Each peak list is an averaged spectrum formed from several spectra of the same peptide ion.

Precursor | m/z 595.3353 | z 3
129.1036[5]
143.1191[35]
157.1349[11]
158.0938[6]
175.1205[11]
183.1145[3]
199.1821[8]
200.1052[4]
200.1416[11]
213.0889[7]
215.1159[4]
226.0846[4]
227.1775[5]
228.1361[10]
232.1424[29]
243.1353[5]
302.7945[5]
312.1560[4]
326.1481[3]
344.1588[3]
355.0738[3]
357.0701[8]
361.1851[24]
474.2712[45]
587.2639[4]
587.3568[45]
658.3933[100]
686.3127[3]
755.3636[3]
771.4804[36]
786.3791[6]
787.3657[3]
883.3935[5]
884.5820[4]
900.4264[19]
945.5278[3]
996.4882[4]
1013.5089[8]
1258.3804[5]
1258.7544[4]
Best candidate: LK(hib)GNTGENLLALLEGR
Confidence: 99%
Molecular formula: C77H134N22O26
Calculated monoisotopic mass: 1782.9840 Da
Matched intensity: 68%
Protein match: Small ribosomal subunit protein uS4 (rpsD, P0A7V8)
Stretches of unproven order: L1-L9
Fragment matches: 658.3933 y6; 474.2712 y4; 587.3568 y5; 771.4804 y7; 232.1424 y2; 361.1851 y3; 175.1205 y1; 200.1416 NL-CO internal; 228.1361 NL internal; 199.1821 LL-CO internal; 158.0938 y1-NH3; 227.1775 LL internal; 243.1353 LE internal; 215.1159 y2-NH3; 344.1588 y3-NH3

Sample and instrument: Sample source (organism): Escherichia coli. MS/MS fragmentation: HCD.